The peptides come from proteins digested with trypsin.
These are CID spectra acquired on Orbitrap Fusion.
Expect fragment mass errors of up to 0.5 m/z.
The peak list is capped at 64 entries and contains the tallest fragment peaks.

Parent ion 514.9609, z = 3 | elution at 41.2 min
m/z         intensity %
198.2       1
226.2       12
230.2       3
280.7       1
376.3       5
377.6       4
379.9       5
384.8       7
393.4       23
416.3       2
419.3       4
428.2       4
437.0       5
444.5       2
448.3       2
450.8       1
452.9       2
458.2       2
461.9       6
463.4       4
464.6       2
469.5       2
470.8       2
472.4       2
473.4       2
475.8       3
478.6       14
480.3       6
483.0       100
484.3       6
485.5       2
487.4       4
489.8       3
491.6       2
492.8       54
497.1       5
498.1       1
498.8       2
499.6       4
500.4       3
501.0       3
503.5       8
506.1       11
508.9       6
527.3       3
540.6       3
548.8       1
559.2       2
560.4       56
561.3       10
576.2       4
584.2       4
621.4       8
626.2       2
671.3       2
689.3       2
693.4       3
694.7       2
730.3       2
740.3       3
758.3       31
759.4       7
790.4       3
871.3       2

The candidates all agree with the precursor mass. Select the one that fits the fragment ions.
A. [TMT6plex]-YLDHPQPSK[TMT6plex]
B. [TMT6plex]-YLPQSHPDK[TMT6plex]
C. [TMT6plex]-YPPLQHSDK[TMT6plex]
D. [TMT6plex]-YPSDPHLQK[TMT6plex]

A. The b and y ions that match come to 15 for A, 9 for B, 8 for C and 8 for D.

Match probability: 0.99
Interpreted peaks: y_1 = 376.3, y_2 = 463.4, y_3 = 560.4, y_6++ = 461.9, b_2 = 506.1, b_3 = 621.4, b_4 = 758.3, b_4++ = 379.9, b_5++ = 428.2, b_6++ = 492.8, y_5++ or b_1 = 393.4, y_3 13C = 561.3, b_4 13C = 759.4